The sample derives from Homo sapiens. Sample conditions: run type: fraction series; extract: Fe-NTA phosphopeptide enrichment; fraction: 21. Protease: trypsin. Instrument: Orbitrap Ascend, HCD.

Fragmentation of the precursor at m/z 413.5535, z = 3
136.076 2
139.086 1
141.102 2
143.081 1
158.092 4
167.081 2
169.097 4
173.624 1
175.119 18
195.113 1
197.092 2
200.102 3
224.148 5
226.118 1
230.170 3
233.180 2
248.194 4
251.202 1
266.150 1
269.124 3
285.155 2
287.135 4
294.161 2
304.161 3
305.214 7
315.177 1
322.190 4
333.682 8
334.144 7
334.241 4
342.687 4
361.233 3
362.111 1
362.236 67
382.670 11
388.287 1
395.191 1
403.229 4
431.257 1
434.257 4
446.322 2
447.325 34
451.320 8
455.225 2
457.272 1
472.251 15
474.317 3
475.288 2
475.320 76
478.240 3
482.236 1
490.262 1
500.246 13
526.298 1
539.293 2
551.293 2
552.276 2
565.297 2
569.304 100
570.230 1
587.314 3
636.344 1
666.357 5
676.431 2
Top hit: [+304.2071]-GLPPS[+79.9663]VER
Est. probability: 99%
Alternatives: nothing close
Formula: C45[13C]7H89N12[15N]2O18P
Calculated mass: 1237.6392 Da
Error: -0.5 ppm
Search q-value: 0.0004
Taxon: Homo sapiens
Measured neutral mass: 1237.639 Da
Order taken from the database: none
Peaks accounted for:
- y1-17, 158.092
- y1, 175.119
- PP internal, 195.113
- y5-98^2, 285.155
- y2-17, 287.135
- y2, 304.161
- tag ion, 305.214
- y6-98^2, 333.682
- y5^2, 334.144
- a1, 334.241
- PPS[+79.9663] internal, 362.111
- b1, 362.236
- y6^2, 382.670
- y3, 403.229
- a2, 447.325
- y4-98, 472.251
- b2, 475.320
- y5-98, 569.304
- y4, 570.230
- y6-98, 666.357